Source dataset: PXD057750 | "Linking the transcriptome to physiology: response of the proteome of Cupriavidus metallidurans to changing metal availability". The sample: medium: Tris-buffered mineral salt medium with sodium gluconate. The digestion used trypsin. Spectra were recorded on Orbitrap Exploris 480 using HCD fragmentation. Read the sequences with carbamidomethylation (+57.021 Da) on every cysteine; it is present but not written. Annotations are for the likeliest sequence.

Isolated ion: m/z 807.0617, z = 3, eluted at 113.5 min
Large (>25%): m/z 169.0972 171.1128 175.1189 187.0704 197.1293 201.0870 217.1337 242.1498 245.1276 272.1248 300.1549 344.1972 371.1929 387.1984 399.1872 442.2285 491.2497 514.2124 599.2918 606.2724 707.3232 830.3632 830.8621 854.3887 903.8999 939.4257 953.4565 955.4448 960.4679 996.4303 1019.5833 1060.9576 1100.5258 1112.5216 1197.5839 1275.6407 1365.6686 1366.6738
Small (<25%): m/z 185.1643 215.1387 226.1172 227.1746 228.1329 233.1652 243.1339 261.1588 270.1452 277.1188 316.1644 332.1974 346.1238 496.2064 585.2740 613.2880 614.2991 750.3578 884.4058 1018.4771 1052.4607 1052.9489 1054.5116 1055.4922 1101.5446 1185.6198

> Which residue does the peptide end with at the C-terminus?
Lysine [K].

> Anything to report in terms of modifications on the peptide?
Negative.

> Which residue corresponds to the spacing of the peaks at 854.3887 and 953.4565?
The peaks are 99.0678 apart, matching valine (V) with residue mass 99.0684.

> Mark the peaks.
491.2497 y5
606.2724 y6 +D
707.3232 y7 +T
854.3887 y8 +F
953.4565 y9 +V
1100.5258 y10 +F
1197.5839 y11 +P
599.2918 y11^2
1365.6686 y13 +PA
750.3578 y22^3
171.1128 b2 +AV
242.1498 b3 +A
371.1929 b4 +E
442.2285 b5 +A
955.4448 b10
1054.5116 b11 +V
270.1452 internal PAT
272.1248 internal AEA
300.1549 internal VAE
316.1644 internal APF
344.1972 internal PFV
346.1238 internal TED
399.1872 internal PATE
514.2124 internal PATED
1366.6738 y13 13C

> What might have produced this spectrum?
AVAEAPATEDVPAPFVFTDSAADK (confidence 0.99)